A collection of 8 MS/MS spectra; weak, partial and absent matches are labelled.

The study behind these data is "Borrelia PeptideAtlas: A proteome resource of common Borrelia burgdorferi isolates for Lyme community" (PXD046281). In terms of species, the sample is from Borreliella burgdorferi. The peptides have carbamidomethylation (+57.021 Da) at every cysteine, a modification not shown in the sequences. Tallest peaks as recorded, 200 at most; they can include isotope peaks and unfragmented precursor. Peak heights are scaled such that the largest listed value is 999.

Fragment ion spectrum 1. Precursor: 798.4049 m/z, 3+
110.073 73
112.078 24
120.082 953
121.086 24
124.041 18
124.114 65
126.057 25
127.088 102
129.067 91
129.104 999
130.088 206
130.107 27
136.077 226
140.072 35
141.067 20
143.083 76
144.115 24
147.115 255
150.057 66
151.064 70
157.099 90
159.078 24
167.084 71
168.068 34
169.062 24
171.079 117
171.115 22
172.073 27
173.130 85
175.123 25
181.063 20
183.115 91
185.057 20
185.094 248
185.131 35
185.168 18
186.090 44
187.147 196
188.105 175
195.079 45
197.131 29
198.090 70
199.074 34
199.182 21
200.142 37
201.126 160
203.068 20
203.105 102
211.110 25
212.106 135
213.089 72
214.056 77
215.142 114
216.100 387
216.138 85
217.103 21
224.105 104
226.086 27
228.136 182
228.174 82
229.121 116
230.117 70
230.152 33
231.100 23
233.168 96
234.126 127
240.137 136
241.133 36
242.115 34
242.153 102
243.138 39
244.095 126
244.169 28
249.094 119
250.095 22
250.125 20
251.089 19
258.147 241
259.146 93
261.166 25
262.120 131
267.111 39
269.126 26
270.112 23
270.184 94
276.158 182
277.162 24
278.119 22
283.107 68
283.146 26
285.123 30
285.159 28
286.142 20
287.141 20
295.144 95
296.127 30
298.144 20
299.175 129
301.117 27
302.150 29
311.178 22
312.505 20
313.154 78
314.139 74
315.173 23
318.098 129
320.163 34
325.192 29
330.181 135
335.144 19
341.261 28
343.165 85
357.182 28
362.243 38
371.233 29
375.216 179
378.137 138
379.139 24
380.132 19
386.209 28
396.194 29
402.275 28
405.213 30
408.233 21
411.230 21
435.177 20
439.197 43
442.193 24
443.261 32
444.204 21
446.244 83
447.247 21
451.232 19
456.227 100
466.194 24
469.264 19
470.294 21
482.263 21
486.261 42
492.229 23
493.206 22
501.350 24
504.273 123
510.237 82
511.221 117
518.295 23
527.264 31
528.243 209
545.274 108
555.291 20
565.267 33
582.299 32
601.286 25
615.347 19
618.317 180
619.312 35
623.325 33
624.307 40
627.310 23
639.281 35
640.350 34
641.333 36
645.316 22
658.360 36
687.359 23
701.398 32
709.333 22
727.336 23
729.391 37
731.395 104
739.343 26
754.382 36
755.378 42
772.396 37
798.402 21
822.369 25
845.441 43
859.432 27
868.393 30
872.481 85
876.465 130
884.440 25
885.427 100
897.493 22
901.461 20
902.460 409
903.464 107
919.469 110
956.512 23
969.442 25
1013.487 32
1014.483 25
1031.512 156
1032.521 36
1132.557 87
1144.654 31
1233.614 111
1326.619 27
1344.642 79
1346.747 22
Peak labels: 147.115: y1 +K, 276.158: y2 +E, 504.273: y4 +EV, 618.317: y5 +N, 731.395: y6 +L, 845.441: y7 +N, 902.460: y8 +G, 1031.512: y9 +E, 1132.557: y10 +T, 1233.614: y11 +T, 545.274: b5, 658.360: b6 +I, 772.396: b7 +N, 919.469: b8 +F, 129.104: y1-18, 130.088: y1-17, 258.147: y2-18, 486.261: y4-18, 601.286: y5-17, 884.440: y8-18, 885.427: y8-17, 1013.487: y9-18, 859.432: y15-18^2+, 527.264: b5-18, 528.243: b5-17, 640.350: b6-18, 641.333: b6-17, 754.382: b7-18, 755.378: b7-17, 901.461: b8-18, 451.232: b8-18^2+, 231.100: a2, 798.402: precursor^3+, 283.107: int(EGN-18), 285.159: int(GNL), 299.175: int(AIN), 301.117: int(EGN), 343.165: int(NEV), 357.182: int(LNE), 446.244: int(AINF), 120.082: Imm-F, 121.086: Imm-F M+1, 130.107: y1-18 M+1, 259.146: y2-18 M+1, 277.162: y2 M+1, 447.247: int(AINF) M+1, 619.312: y5 M+1, 903.464: y8 M+1, 1014.483: y9-18 M+1, 1032.521: y9 M+1
Top hit: [Acetyl]-N[Deamidated]TSKAINFIQTTEGNLNEVEK
Certainty: firm, 98%
Precursor mass error: +7.1 ppm; Matched intensity: 41%; Residues the ladder does not order: N1-A5, I9-Q10, E18-V19

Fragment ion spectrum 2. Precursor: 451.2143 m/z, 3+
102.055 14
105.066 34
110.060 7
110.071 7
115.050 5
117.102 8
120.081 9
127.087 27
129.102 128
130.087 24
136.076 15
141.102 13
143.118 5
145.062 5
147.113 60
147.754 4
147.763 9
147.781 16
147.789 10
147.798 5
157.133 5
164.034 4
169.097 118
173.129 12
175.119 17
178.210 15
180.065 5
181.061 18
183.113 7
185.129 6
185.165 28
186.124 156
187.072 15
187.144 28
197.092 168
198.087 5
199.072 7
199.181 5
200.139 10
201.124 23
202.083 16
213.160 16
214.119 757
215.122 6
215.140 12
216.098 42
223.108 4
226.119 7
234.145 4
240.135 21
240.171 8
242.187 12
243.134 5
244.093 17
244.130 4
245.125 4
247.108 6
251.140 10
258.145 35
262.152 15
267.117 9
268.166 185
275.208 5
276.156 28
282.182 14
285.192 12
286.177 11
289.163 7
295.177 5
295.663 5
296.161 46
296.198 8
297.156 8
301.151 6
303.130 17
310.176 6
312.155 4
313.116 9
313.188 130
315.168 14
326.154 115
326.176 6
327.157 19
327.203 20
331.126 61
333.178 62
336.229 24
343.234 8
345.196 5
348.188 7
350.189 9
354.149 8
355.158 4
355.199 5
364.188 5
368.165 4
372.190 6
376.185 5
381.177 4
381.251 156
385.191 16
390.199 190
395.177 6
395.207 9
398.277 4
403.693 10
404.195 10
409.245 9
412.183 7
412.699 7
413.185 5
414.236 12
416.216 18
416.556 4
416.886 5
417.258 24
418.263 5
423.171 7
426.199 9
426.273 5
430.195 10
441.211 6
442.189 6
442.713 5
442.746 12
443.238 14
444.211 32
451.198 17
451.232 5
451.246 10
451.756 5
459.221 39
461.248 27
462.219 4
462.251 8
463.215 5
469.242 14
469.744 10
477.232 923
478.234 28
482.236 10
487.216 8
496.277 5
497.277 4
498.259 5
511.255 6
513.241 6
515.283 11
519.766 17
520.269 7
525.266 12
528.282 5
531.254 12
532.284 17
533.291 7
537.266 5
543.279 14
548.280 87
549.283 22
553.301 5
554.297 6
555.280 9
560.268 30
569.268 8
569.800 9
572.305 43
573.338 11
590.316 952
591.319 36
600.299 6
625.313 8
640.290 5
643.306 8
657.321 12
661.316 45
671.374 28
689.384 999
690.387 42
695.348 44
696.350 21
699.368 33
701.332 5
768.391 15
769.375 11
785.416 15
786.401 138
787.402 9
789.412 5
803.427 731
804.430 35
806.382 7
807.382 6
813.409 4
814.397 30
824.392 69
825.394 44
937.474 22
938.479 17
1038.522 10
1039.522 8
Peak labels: 147.113: y1 +K, 333.178: y3 +N[Deamidated]A, 390.199: y4 +G, 590.316: y6 +TV, 295.663: y6^2+, 186.124: b2 +GK, 285.192: b3 +V, 129.102: y1-18, 130.087: y1-17, 200.139: y2-18, 201.124: y2-17, 315.168: y3-18, 372.190: y4-18, 572.305: y6-18, 169.097: b2-17, 268.166: b3-17, 240.135: int(TVG-18), 244.093: int(GN[Deamidated]A), 258.145: int(TVG), 120.081: Imm-F, 136.076: Imm-Y, 591.319: y6 M+1
Top hit: GKVFSY[Phospho]TVGN[Deamidated]AK
Certainty: tentative, 55%
Could also be: GKVFS[Phospho]YTVGN[Deamidated]AK (speculative, 35%); GKVFSYT[Phospho]VGN[Deamidated]AK (speculative, 10%)

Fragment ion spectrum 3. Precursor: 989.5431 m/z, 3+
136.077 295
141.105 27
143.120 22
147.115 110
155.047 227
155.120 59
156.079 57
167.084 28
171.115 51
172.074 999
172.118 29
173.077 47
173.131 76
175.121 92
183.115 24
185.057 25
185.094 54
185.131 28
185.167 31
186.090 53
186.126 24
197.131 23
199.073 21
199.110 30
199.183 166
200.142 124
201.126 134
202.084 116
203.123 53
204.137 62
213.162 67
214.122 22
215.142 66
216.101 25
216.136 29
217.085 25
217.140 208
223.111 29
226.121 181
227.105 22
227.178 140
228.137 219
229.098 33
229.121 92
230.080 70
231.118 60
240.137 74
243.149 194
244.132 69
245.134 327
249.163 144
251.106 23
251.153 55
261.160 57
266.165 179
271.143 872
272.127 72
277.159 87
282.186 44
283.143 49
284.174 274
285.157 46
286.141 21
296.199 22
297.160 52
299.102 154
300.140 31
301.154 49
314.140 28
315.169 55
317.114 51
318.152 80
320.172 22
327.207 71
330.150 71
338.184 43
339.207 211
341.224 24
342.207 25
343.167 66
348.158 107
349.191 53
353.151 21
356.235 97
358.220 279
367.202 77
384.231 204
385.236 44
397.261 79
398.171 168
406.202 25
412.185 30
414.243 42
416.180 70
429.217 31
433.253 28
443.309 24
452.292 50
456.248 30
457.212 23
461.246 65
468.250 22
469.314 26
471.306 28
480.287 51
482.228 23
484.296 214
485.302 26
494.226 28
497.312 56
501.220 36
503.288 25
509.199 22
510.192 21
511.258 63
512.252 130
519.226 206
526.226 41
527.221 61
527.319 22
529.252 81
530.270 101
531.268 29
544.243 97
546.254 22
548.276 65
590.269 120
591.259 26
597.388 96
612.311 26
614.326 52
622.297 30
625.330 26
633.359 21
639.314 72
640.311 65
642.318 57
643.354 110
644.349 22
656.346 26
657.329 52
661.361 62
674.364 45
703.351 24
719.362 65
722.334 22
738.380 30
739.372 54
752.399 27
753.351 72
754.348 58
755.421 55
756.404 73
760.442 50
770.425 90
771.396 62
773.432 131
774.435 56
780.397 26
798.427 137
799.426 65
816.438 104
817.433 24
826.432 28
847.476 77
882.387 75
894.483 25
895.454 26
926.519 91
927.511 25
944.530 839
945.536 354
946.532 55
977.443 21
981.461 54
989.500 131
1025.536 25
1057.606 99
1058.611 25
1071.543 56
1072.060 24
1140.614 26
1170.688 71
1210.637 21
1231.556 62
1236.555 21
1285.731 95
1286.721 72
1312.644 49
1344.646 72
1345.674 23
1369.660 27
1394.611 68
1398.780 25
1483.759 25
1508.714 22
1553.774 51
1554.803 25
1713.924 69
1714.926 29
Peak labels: 147.115: y1 +K, 284.174: y2 +H, 397.261: y3 +L, 484.296: y4 +S, 597.388: y5 +I, 760.442: y6 +Y, 847.476: y7 +S, 944.530: y8 +P, 1057.606: y9 +I, 1170.688: y10 +L, 1285.731: y11 +D, 1713.924: y15, 172.074: b2 +GN, 271.143: b3 +V, 384.231: b4 +L, 497.312: b5 +I, 266.165: y2-18, 926.519: y8-18, 155.047: b2-17, 367.202: b4-17, 480.287: b5-17, 894.483: b9-18, 895.454: b9-17, 243.149: a3, 356.235: a4, 469.314: a5, 167.084: int(PS-18), 173.131: int(IS-28), 183.115: int(IS-18), 185.094: int(PS), 185.167: int(VL-28), 186.126: int(NV-28), 199.183: int(LI-28), 200.142: int(IN-28), 201.126: int(IS), 202.084: int(NS), 213.162: int(VL), 214.122: int(NV), 223.111: int(SY-28), 227.178: int(LI), 228.137: int(IN), 229.098: int(NN), 229.121: int(ID), 230.080: int(DN), 249.163: int(YI-28), 251.106: int(SY), 251.153: int(LH), 277.159: int(YI), 283.143: int(NSV-18), 297.160: int(NIS-18), 299.102: int(DNS-18), 301.154: int(NSV), 315.169: int(NIS), 317.114: int(DNS), 320.172: int(SLH-18), 327.207: int(NVL), 330.150: int(PSY-18), 338.184: int(SLH), 341.224: int(INI), 342.207: int(LID), 343.167: int(IDN), 348.158: int(PSY), 414.243: int(NSVI), 416.180: int(DNSV), 429.217: int(NISN), 456.248: int(LIDN), 457.212: int(NNLD), 461.246: int(IPSY), 548.276: int(PSYIS), 661.361: int(PSYISL), 136.077: Imm-Y, 173.077: b2 M+1, 385.236: b4 M+1, 485.302: y4 M+1, 927.511: y8-18 M+1, 945.536: y8 M+1, 946.532: y8 M+2, 1058.611: y9 M+1, 1286.721: y11 M+1, 1714.926: y15 M+1
Top hit: GNVLIDNSVINISNNLDLIPSYISLHK with an M+1 precursor
Certainty: speculative, 30%
Could also be: GNVLIDNSVIN[Deamidated]ISNNLDLIPSYISLHK (speculative, 25%); GNVLIDN[Deamidated]SVINISNNLDLIPSYISLHK (speculative, 25%); GNVLIDNSVINISN[Deamidated]NLDLIPSYISLHK (speculative, 5%)

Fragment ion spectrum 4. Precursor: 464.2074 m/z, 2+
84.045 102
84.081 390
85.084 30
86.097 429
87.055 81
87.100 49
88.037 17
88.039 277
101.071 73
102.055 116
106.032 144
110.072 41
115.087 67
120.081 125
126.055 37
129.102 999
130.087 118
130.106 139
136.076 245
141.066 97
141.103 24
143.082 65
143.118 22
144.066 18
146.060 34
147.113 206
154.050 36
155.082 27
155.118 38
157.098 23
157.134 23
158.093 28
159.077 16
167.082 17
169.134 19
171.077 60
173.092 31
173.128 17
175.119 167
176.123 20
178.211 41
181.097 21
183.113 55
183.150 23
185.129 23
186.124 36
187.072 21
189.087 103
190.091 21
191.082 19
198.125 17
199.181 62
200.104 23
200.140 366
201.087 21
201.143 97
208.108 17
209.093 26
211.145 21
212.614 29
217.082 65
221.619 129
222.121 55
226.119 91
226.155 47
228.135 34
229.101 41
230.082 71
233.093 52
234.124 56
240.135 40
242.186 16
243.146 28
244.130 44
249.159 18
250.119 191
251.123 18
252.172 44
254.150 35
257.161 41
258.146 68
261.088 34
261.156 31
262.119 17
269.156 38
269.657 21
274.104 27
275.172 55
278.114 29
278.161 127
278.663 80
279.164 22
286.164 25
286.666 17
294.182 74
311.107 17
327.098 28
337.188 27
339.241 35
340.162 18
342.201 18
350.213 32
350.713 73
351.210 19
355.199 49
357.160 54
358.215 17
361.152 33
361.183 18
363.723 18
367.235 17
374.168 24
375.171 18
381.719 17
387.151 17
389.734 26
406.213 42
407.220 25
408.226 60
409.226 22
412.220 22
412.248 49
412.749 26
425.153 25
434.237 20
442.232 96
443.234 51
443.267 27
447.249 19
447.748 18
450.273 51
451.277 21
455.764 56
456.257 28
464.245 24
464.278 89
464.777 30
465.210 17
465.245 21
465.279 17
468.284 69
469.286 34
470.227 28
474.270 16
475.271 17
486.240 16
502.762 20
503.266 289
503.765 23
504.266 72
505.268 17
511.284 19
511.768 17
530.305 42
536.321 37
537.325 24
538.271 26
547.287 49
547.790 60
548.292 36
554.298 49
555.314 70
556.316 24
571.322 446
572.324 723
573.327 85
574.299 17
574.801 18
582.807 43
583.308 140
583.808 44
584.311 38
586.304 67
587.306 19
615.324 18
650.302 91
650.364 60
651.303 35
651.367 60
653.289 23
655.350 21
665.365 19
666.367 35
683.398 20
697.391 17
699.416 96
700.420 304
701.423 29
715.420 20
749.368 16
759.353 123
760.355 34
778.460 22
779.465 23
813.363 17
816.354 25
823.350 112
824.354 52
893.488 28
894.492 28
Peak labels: no assignments
Top hit: no reliable match

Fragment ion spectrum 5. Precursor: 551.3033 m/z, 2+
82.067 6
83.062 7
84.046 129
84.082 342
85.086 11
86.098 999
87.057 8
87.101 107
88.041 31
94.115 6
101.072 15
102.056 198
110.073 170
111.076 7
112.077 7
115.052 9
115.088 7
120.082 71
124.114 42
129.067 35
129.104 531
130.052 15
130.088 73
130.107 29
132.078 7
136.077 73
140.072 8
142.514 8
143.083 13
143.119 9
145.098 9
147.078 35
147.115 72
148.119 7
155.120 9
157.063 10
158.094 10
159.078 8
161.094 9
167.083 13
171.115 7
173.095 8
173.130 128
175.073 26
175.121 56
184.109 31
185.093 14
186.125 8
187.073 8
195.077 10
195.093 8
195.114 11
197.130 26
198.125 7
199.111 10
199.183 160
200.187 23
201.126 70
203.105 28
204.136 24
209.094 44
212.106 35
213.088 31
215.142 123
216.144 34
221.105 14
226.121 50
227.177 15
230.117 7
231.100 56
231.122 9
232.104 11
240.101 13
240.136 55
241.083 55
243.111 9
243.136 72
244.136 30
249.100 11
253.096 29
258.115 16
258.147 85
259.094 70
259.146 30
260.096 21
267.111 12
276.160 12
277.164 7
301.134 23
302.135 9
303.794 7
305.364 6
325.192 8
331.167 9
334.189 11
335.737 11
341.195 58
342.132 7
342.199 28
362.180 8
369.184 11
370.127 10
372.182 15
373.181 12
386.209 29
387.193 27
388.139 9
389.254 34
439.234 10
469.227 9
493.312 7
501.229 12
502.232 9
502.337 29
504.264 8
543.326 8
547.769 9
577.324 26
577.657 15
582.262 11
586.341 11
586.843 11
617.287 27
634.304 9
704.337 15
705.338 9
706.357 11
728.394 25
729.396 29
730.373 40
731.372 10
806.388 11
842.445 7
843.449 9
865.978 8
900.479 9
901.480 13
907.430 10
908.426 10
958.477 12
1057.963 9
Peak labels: 175.121: y1 +R, 617.287: y6, 730.373: y7 +I, 843.449: y8 +I, 900.479: y9 +G, 201.126: b2 +SI, 258.147: b3 +G, 158.094: y1-17, 240.136: b3-18, 173.130: a2, 212.106: int(PGG), 86.098: Imm-L/I, 87.101: Imm-L/I M+1, 259.146: b3 M+1, 731.372: y7 M+1, 901.480: y9 M+1
Top hit: SIGIIACPGGR with an M+1 precursor
Certainty: firm, 99%
Matched intensity: 30%; Residues the ladder does not order: S1-I2, A6-G10

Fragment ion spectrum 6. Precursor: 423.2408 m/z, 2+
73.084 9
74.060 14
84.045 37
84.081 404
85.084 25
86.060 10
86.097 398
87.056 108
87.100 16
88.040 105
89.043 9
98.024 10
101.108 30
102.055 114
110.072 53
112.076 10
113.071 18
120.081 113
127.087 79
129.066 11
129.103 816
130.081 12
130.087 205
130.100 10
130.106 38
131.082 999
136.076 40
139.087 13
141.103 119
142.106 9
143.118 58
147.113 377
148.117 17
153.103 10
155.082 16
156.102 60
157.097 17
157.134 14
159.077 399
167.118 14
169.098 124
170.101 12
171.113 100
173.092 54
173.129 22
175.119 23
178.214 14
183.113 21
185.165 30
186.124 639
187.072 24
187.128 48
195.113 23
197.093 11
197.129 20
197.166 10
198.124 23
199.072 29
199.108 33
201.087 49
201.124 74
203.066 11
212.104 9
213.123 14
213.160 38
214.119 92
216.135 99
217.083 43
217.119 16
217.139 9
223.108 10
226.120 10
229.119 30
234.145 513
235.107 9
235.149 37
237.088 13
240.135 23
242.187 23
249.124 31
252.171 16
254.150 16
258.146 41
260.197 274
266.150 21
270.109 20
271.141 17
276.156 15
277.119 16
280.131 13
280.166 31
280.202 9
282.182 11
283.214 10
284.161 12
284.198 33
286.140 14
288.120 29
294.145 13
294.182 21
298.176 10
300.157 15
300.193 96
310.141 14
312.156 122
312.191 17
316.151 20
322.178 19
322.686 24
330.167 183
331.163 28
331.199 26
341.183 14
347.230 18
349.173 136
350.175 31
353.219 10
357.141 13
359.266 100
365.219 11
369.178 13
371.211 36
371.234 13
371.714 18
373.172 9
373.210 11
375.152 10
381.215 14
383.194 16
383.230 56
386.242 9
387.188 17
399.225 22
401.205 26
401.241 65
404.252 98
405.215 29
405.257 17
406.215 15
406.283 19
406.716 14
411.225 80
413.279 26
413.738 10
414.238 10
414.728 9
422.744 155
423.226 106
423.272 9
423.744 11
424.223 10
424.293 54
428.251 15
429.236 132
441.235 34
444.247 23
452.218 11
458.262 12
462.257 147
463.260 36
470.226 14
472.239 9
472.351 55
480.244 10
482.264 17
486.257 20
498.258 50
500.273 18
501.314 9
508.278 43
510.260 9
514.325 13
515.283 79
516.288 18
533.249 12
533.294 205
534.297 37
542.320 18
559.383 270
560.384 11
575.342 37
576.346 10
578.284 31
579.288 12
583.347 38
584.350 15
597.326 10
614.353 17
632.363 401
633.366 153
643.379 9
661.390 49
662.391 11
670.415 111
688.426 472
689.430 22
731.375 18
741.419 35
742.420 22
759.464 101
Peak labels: 147.113: y1 +K, 234.145: y2 +S, 347.230: y3 +L, 462.257: y4 +N[Deamidated], 575.342: y5 +L, 688.426: y6 +L, 383.230: b3 +[Acetyl]-NLL, 498.258: b4 +N[Deamidated], 129.103: y1-18, 130.087: y1-17, 216.135: y2-18, 217.119: y2-17, 444.247: y4-18, 670.415: y6-18, 365.219: b3-18, 480.244: b4-18, 129.066: a1, 413.738: precursor-18^2+, 422.744: precursor^2+, 316.151: int(N[Deamidated]LS), 429.236: int(LN[Deamidated]LS), 84.081: Imm-K-17, 86.097: Imm-L/I, 87.056: Imm-N, 101.108: Imm-K, 85.084: Imm-K-17 M+1, 87.100: Imm-L/I M+1, 148.117: y1 M+1, 217.139: y2-18 M+1, 235.149: y2 M+1, 414.238: precursor-18^2+ M+1, 463.260: y4 M+1, 576.346: y5 M+1, 689.430: y6 M+1
Top hit: [Acetyl]-NLLN[Deamidated]LSK with an M+1 precursor
Certainty: good, 90%
Matched intensity: 35%; Residues the ladder does not order: none

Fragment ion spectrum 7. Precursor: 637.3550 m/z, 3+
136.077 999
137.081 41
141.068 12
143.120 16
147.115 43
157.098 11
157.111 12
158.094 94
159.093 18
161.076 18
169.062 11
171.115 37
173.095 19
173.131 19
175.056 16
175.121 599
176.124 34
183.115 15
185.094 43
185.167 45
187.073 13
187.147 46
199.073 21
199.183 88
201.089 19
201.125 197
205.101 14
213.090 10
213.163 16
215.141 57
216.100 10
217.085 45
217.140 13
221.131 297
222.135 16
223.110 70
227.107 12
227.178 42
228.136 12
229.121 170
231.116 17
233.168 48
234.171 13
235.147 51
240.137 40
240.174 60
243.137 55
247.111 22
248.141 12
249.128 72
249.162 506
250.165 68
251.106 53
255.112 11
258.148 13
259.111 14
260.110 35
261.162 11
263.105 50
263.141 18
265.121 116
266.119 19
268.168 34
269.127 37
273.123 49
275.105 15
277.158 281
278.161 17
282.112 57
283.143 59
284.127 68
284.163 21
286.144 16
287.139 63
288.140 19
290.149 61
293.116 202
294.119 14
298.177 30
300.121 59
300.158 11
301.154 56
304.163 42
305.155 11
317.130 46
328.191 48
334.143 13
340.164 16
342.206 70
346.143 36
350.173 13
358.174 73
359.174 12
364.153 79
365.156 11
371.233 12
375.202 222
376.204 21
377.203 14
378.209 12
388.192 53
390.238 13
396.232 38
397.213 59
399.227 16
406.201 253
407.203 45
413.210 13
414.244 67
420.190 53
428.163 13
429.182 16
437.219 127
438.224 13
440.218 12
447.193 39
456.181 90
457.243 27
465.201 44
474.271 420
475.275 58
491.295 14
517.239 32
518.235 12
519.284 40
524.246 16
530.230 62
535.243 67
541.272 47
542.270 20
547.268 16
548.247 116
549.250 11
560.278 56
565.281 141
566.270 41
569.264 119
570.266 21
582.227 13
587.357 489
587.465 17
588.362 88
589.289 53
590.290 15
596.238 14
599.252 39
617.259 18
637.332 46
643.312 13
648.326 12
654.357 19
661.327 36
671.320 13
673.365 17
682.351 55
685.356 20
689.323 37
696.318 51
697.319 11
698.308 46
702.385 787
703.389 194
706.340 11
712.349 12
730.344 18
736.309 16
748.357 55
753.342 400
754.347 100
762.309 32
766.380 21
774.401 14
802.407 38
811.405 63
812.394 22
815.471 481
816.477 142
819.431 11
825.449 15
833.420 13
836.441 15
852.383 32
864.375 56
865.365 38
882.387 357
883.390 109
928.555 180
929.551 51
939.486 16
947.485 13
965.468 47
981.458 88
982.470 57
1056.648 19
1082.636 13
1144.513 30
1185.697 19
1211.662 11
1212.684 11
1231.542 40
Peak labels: 175.121: y1 +R, 304.163: y2 +E, 375.202: y3 +A, 474.271: y4 +V, 587.357: y5 +I, 702.385: y6 +D, 815.471: y7 +I, 928.555: y8 +I, 277.158: b2 +LY, 406.201: b3 +E, 569.264: b4 +Y, 682.351: b5 +I, 157.111: y1-18, 158.094: y1-17, 287.139: y2-17, 358.174: y3-17, 457.243: y4-17, 685.356: y6-17, 388.192: b3-18, 249.162: a2, 541.272: a4, 654.357: a5, 171.115: int(VA), 173.095: int(AE-28), 185.167: int(IV-28), 199.183: int(II-28), 201.089: int(AE), 201.125: int(ID-28), 213.163: int(IV), 215.141: int(IE-28), 227.178: int(II), 229.121: int(ID), 243.137: int(IE), 265.121: int(YE-28), 275.105: int(YE-18), 293.116: int(YE), 300.158: int(EK[Acetyl]), 328.191: int(DIV), 342.206: int(IID), 399.227: int(DIVA), 456.181: int(YEY), 535.243: int(EYIE), 136.077: Imm-Y, 143.120: Imm-K(ac), 137.081: Imm-Y M+1, 176.124: y1 M+1, 250.165: a2 M+1, 278.161: b2 M+1, 288.140: y2-17 M+1, 294.119: int(YE) M+1, 359.174: y3-17 M+1, 376.204: y3 M+1, 407.203: b3 M+1, 475.275: y4 M+1, 542.270: a4 M+1, 570.266: b4 M+1, 588.362: y5 M+1, 703.389: y6 M+1, 816.477: y7 M+1, 929.551: y8 M+1
Top hit: LYEYIEK[Acetyl]IIDIVAER with an M+1 precursor
Certainty: firm, 99%
Matched intensity: 60%; Residues the ladder does not order: L1-Y2, E6-K7

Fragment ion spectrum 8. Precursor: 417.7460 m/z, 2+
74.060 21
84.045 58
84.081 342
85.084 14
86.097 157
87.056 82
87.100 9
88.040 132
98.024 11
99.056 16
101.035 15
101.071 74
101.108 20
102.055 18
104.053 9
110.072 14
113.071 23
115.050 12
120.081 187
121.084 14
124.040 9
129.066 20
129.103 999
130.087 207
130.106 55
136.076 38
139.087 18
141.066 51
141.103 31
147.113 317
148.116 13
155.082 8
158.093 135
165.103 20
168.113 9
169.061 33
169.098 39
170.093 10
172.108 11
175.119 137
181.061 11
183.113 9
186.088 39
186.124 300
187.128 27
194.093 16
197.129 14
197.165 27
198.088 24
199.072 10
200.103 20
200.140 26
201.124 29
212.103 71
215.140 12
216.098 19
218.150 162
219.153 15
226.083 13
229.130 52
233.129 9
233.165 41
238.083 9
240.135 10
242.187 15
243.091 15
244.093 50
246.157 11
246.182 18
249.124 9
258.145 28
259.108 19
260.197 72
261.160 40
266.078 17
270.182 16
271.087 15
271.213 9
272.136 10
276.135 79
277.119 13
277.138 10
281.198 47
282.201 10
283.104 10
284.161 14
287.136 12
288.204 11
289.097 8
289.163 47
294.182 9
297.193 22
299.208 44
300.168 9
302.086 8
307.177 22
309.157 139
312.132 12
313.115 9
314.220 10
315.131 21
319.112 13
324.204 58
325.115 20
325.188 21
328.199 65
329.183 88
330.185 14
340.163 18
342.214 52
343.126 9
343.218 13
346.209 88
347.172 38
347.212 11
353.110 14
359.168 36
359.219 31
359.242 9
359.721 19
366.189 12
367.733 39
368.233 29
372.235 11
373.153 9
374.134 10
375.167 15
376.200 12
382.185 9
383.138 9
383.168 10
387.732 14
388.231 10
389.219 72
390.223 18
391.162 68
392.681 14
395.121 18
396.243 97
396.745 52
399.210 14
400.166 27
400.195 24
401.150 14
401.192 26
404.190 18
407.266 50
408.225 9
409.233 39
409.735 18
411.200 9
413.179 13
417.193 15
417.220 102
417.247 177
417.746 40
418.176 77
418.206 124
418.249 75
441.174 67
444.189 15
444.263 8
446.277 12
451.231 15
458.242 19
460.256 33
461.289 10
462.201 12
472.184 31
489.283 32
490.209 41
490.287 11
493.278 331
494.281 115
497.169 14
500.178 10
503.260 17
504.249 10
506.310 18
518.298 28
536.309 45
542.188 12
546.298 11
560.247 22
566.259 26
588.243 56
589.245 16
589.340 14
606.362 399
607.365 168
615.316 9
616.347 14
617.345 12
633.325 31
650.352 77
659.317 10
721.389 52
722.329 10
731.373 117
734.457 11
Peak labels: 147.113: y1 +K, 218.150: y2 +A, 346.209: y3 +Q, 493.278: y4 +F, 606.362: y5 +L, 734.457: y6 +K, 367.733: y6^2+, 616.347: b5, 129.103: y1-18, 130.087: y1-17, 201.124: y2-17, 328.199: y3-18, 329.183: y3-17, 589.340: y5-17, 359.219: y6-17^2+, 200.140: a2, 417.247: precursor^2+, 347.172: int(FQA), 389.219: int(LFQ), 460.256: int(LFQA), 84.045: Imm-Q-17, 84.081: Imm-K-17, 86.097: Imm-L/I, 101.071: Imm-Q, 101.108: Imm-K, 120.081: Imm-F, 85.084: Imm-K-17 M+1, 87.100: Imm-L/I M+1, 121.084: Imm-F M+1, 130.106: y1-18 M+1, 148.116: y1 M+1, 219.153: y2 M+1, 330.185: y3-17 M+1, 347.212: y3 M+1, 359.721: y6-17^2+ M+1, 368.233: y6^2+ M+1, 390.223: int(LFQ) M+1, 417.746: precursor^2+ M+1, 494.281: y4 M+1, 607.365: y5 M+1, 617.345: b5 M+1
Top hit: [Acetyl]-GKLFQAK with an M+1 precursor
Certainty: good, 90%
Matched intensity: 49%; Residues the ladder does not order: none